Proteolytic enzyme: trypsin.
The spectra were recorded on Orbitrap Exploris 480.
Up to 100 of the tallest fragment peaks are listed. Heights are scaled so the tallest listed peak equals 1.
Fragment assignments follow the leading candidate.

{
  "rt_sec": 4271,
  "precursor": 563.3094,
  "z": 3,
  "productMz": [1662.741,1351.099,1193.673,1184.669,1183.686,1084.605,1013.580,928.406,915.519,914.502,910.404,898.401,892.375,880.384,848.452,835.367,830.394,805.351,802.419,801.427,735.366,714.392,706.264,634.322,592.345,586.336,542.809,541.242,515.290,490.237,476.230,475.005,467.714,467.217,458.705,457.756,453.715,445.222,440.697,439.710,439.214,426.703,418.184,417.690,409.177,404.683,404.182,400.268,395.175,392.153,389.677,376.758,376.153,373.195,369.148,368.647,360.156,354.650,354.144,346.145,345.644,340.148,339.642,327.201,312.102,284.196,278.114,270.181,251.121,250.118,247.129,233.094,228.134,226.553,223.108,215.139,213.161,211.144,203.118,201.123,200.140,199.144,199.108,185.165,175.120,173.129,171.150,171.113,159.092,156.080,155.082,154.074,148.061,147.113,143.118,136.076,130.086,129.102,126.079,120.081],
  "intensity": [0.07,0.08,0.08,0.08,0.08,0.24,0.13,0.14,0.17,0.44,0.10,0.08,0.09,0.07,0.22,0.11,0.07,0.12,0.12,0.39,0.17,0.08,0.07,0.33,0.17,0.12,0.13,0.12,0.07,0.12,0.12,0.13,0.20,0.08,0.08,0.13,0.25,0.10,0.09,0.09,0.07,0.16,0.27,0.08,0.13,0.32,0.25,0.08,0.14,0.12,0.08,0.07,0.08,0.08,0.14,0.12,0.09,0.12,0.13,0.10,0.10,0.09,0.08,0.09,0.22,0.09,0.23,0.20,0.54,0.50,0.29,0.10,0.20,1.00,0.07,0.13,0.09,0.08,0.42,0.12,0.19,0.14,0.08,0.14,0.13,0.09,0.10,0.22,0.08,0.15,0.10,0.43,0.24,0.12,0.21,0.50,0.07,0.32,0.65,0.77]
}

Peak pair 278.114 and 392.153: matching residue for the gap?
The difference is 114.039, which corresponds to asparagine (N), residue mass 114.043.

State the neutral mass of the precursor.
With 1.00728 as the proton mass, (m/z − 1.00728) × 3 = 1686.906 Da.

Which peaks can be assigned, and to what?
a2 at 250.118, immonium Y at 136.076, y8 at 914.502, y7 at 801.427, y10 at 1084.605, b2 at 278.114, internal VAV at 270.181, y11^2+ at 592.345, y1 at 175.120, y10^2+ at 542.809, y9 at 1013.580, y8^2+ at 457.756, b3 at 392.153, y5 at 586.336, internal NIV at 327.201, internal IVA at 284.196, y3 at 400.268, y11 at 1183.686, y6 at 714.392, y4 at 515.290

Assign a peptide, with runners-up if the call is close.
NYNIVAVISQADKPR, 99%

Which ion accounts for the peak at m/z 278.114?
The signal at m/z 278.114 corresponds to b2, namely the first 2 residues (NY), charge 1+.

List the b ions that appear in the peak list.
b2 and b3.

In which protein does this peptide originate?
Methionyl-tRNA formyltransferase (fmt, A0ABX5QRN6), residues 32 to 46.